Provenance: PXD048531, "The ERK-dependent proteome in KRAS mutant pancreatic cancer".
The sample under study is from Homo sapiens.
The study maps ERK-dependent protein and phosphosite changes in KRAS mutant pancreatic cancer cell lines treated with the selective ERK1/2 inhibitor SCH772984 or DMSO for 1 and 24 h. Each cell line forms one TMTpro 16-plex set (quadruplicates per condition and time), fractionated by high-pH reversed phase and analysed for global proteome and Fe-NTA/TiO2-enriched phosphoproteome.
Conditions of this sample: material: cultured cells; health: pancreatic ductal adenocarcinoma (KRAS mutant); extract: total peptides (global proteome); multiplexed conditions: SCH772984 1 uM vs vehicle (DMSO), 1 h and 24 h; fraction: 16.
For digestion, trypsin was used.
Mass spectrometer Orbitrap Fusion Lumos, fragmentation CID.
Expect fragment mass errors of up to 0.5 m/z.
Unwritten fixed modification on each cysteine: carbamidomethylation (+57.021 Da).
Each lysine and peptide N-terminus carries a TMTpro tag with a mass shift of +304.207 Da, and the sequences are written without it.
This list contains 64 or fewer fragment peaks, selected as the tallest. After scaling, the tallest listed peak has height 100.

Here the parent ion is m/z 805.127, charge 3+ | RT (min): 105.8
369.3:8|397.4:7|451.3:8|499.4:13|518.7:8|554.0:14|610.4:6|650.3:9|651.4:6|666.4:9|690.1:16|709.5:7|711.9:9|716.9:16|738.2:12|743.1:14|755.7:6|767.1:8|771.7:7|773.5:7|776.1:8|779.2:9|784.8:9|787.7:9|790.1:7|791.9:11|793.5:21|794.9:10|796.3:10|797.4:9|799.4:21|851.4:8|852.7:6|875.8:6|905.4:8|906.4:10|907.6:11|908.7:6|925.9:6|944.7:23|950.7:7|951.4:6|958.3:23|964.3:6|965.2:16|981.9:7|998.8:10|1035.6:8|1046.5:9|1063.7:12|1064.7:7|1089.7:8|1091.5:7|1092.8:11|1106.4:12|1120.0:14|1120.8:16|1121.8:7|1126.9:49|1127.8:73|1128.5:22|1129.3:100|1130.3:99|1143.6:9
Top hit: TCQVLEALNVLVNRPNIR, 0.90
Calculated monoisotopic mass: 2412.3596 Da; Share of listed intensity explained: 17%; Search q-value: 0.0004; Protein: Ubiquitin/ISG15-conjugating enzyme E2 L6 (UBE2L6, O14933); Residues: 101-118; Taxon: Homo sapiens; Observed mass: 2412.359 Da; Residues the ladder does not order: T1-V4, L5-E6, A7-V10, V12-R14, P15-R18
Peaks accounted for: 499.4 [y4]; 666.4 [a3]; 690.1 [y12^2]; 716.9 [b10^2]; 773.5 [b11^2]; 793.5 [b4]; 799.4 [prec-18^3]; 958.3 [b14^2]; 1035.6 [b6]; 1063.7 [b16^2 or y9-17]; 1089.7 [b7-17]